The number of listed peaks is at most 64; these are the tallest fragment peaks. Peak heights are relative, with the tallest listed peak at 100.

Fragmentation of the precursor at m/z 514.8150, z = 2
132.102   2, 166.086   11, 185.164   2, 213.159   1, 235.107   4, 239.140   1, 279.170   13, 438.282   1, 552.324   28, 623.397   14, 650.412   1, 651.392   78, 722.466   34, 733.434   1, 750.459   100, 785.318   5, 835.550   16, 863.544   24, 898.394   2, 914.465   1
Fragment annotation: 166.086: y(1), 279.170: y(2), 438.282: b(4), 552.324: b(5), 651.392: b(6), 750.459: b(7), 863.544: b(8), 733.434: b(7)-NH3, 623.397: a(6), 722.466: a(7), 835.550: a(8), 185.164: internal VI-CO, 213.159: internal VI
Putative IDs:
1. RPALNVVIF	0.99
PTMs: none; Calculated monoisotopic mass: 1027.6179 Da; Mass error: -2.3 ppm; Backbone bonds with an ion: 5 of 8; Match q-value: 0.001; From protein: F-box/LRR-repeat protein 18 (FBXL18, Q96ME1); Location: 672-680; Taxon: Homo sapiens; Measured neutral mass: 1027.615 Da

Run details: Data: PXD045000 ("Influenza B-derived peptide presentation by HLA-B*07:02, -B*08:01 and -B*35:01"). In terms of species, the sample is from Homo sapiens. Sample conditions: strain: C1R.B*07:02; material: B-lymphoblastoid cells; genotype: transfected with HLA-B*07:02; treatment: uninfected; extract: HLA class I peptides immunopurified with W6/32 antibody; fraction: pool 1. The samples were not digested with a protease. Analysis was carried out on Q Exactive.